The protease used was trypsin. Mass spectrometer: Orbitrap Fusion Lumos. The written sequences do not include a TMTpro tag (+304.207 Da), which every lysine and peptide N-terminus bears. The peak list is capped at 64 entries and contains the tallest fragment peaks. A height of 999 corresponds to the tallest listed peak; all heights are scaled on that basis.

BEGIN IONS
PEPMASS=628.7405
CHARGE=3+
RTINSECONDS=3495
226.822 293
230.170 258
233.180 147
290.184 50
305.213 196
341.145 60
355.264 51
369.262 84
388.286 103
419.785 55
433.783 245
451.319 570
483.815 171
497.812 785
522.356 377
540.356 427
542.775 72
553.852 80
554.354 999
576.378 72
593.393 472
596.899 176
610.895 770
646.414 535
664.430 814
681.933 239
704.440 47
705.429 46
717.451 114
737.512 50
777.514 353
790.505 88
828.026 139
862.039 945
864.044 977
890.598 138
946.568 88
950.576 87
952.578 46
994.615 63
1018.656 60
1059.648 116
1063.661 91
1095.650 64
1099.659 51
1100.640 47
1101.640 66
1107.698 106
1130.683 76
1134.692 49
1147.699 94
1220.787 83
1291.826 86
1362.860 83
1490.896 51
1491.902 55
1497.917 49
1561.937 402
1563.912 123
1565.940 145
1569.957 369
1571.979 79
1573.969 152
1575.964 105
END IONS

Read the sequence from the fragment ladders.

The precursor m/z of 628.7405 at charge 3+ translates to a neutral mass of 1883.200 Da.

y series, read from the C-terminus, beginning at water plus a proton (19.018):
y1 451.319: +432.301 = K(+304.21)
y2 522.356: +71.037 = A
y3 593.393: +71.037 = A
y4 664.430: +71.037 = A
y5 777.514: +113.084 = L/I
y6 890.598: +113.084 = L/I
y7 1018.656: +128.058 = Q
y8 1147.699: +129.043 = E
What remains between the final y ion and the whole peptide (MH+)? 736.51 = K(+304.21) with the terminal +304.21

The b ladder begins at 1.007 (a proton) and is read from the N-terminus:
b1 737.512: +736.505 = K(+304.21) with the terminal +304.21
b3 994.615: +257.103 = a gap that may be A + W, or E + Q (this step gives no order)
b4 1107.698: +113.083 = L/I
b5 1220.787: +113.089 = L/I
b6 1291.826: +71.039 = A
b7 1362.860: +71.034 = A
Going from the last b ion to the whole peptide (MH+ minus water): 503.34 = a gap that may be A + K(+304.21) (this step gives no order)

Matched to KEQLIAAAK, 1883.203 Da calc. Telling L from I takes more than these masses.

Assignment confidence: confident, 99%
Assignments: b4++ 554.354, y4 664.430, b3++ 497.812, b5++ 610.895, y1 451.319, b6++ 646.414, y3 593.393, y2 522.356, y5 777.514, b2++ 433.783, b7++ 681.933, whole tag 305.213, y6 890.598, b8++ 717.451, b4 1107.698, y8 1147.699, b6 1291.826, b1++ 369.262, b5 1220.787, b7 1362.860, y8-NH3 1130.683, b3 994.615, y7 1018.656, b1 737.512